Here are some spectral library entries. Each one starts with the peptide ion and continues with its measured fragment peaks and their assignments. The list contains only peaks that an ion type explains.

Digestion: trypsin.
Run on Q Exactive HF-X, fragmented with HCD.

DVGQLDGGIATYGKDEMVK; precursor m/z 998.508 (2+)
129.1045 = 26% (y1-H2O), 147.1151 = 39% (y1), 186.0901 = 65% (internal-GQ), 187.1106 = 53% (a2), 215.1058 = 79% (b2), 228.1377 = 70% (internal-GGI), 246.1848 = 27% (y2), 272.1289 = 16% (b3), 299.1760 = 35% (internal-GQL), 377.2280 = 18% (y3)
400.1883 = 71% (b4), 414.2063 = 38% (internal-GQLD), 506.2729 = 26% (y4), 513.2743 = 40% (b5), 621.2991 = 27% (y5), 628.3051 = 21% (b6), 684.8553 = 20% (y13++), 742.3525 = 37% (b8), 798.9107 = 25% (y15++), 806.4212 = 68% (y7)
855.4348 = 24% (b9), 891.4544 = 72% (y17++), 940.9884 = 21% (y18++), 969.4875 = 42% (y8), 989.4979 = 30% (parent-H2O++), 989.9912 = 49% (parent-NH3++), 1070.5321 = 48% (y9), 1141.5714 = 100% (y10), 1254.6635 = 22% (y11), 1311.6847 = 21% (y12)
1368.6978 = 71% (y13), 1483.7330 = 67% (y14), 1596.8160 = 32% (y15)
Reliability: 99%

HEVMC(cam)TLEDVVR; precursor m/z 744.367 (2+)
110.0732 = 86% (imm. H), 175.1220 = 25% (y1), 239.1176 = 32% (a2), 249.1020 = 20% (b2-H2O), 267.1128 = 100% (b2), 348.1711 = 30% (b3-H2O), 358.1666 = 9% (internal-LED), 366.1823 = 35% (b3), 373.2623 = 23% (y3), 497.2272 = 13% (b4)
831.4716 = 15% (y7), 991.5073 = 31% (y8), 1122.5425 = 44% (y9), 1221.6143 = 75% (y10), 1350.6589 = 30% (y11)
Reliability: 99%